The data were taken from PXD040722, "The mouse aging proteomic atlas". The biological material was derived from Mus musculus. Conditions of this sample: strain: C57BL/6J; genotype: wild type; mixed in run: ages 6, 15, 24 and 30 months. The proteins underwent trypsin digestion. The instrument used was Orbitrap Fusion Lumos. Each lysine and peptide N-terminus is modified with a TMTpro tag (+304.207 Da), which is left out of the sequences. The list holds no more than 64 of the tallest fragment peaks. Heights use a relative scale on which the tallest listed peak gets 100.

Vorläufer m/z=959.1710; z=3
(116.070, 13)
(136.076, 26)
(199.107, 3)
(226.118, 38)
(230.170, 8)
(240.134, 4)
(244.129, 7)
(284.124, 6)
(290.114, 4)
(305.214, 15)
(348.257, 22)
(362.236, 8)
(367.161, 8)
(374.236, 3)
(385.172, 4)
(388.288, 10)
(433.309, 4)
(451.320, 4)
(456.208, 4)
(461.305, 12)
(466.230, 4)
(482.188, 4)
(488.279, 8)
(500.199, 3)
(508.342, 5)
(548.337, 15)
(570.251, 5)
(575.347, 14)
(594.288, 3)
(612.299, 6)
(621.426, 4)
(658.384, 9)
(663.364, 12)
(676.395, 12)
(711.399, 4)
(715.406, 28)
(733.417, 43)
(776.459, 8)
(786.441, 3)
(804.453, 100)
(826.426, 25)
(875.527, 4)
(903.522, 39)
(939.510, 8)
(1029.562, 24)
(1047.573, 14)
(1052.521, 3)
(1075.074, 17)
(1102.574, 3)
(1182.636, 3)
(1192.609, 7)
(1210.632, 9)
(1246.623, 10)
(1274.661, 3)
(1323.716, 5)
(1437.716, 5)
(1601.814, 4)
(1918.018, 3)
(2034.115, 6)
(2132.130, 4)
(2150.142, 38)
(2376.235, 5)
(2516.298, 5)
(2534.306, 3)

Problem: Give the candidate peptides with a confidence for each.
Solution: {"GVNTGAVGSYIYDKDPEGTVQP": "firm"}

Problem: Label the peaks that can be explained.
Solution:
116.070 y(1)
136.076 imm(Y)
226.118 y(2)-H2O
244.129 y(2)
284.124 int. PEG
305.214 tag ion
362.236 b(1)
385.172 int. PEGT
433.309 a(2)
461.305 b(2)
548.337 int. DK
575.347 b(3)
612.299 y(6)-H2O
658.384 b(4)-H2O
663.364 int. DKD
676.395 b(4)
711.399 int. YDK
715.406 b(5)-H2O
733.417 b(5)
776.459 a(6)
786.441 b(6)-H2O
804.453 b(6)
826.426 int. YDKD
875.527 a(7)
903.522 b(7)
1029.562 b(9)-H2O
1047.573 b(9)
1075.074 b(15)^2+
1182.636 a(10)
1210.632 b(10)
1323.716 b(11)
1601.814 b(13)
2034.115 b(14)
2132.130 b(15)-NH3
2516.298 b(19)-NH3